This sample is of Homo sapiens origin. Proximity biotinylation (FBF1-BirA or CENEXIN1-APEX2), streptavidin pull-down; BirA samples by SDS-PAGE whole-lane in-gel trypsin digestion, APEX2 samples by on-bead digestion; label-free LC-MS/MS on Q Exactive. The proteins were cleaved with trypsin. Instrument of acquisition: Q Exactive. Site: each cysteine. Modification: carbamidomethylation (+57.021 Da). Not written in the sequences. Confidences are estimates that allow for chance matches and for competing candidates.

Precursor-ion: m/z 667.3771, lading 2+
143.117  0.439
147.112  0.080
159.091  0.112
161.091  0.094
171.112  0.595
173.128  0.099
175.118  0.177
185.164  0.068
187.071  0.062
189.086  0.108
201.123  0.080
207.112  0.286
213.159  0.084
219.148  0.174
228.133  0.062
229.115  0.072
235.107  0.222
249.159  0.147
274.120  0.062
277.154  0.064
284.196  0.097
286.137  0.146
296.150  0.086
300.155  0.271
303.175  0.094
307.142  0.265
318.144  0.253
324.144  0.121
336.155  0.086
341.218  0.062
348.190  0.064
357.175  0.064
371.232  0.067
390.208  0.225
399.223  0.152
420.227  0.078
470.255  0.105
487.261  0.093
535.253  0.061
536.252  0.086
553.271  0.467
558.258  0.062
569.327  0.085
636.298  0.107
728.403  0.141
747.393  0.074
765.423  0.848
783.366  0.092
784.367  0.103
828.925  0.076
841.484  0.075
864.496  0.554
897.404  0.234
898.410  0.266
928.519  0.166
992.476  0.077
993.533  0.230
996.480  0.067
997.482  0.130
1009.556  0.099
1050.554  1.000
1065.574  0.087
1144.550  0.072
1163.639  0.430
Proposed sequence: AVLGEVVLYSGAR
Assignment confidence: 90%
Mass error: -0.4 ppm; Stretches of unproven order: A1-V2, V7-L8, G11-A12
Ions assigned: 143.12 a2; 171.11 b2; 175.12 y1; 185.16 int(VL-CO); 187.07 int(GE); 201.12 int(EV-CO); 213.16 int(VL); 229.12 int(EV); 249.16 int(LY-CO); 277.15 int(LY); 284.20 b3; 286.14 int(GEV); 300.16 int(LGE); 303.18 y3; 341.22 b4; 390.21 y4; 399.22 int(VLGE); 470.26 b5; 553.27 y5; 569.33 b6; 765.42 y7; 864.50 y8; 993.53 y9; 1050.55 y10; 1163.64 y11
Probably mixed in: TSFVNFTDICK, charge 2, m/z 666.32; its peaks: 147.11 y1; 189.09 b2; 307.14 y2; 336.16 b3; 420.23 y3; 535.25 y4; 636.30 y5; 783.37 y6; 897.40 y7; 996.48 y8